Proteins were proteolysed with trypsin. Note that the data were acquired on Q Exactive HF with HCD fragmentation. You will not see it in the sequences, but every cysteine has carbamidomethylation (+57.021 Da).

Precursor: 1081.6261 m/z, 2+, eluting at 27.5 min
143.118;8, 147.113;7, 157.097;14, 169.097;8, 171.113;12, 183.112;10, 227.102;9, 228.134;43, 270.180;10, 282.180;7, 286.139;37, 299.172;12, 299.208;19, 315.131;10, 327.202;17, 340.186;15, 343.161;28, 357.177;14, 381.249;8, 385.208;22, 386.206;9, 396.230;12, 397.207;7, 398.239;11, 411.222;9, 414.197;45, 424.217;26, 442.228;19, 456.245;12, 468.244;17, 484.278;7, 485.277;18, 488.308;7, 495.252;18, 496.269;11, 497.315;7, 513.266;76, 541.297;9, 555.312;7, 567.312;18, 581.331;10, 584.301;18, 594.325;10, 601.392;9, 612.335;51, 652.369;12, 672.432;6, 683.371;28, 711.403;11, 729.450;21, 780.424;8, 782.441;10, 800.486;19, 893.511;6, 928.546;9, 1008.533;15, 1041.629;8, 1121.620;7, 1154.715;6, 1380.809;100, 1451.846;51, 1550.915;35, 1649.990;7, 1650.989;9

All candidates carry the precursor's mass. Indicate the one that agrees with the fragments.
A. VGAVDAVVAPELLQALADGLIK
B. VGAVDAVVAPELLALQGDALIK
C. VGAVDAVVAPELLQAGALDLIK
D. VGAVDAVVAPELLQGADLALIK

Which one? C, VGAVDAVVAPELLQAGALDLIK.

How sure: confident
Annotation:
int(AV-CO) 143.118
y1 147.113
b2 157.097
int(AP) 169.097
int(AV) 171.113
int(PE) 227.102
b3 228.134
int(AVV) 270.180
int(AVD) 286.139
a4 299.208
b4 327.202
int(PEL) 340.186
int(GAVD) 343.161
int(AVDA) 357.177
int(VDAV) 385.208
int(VAPE) 397.207
int(APEL) 411.222
b5-H2O 424.217
b5 442.228
int(ELLQ) 484.278
y4 488.308
b6-H2O 495.252
b6 513.266
int(PELLQ) 581.331
b7-H2O 594.325
y5 601.392
b7 612.335
int(PELLQA) 652.369
y6 672.432
b8 711.403
y7 729.450
b9 782.441
y8 800.486
y9 928.546
b11 1008.533
y10 1041.629
b12 1121.620
y11 1154.715
y13 1380.809
y14 1451.846
y15 1550.915
y16 1649.990
y16 13C 1650.989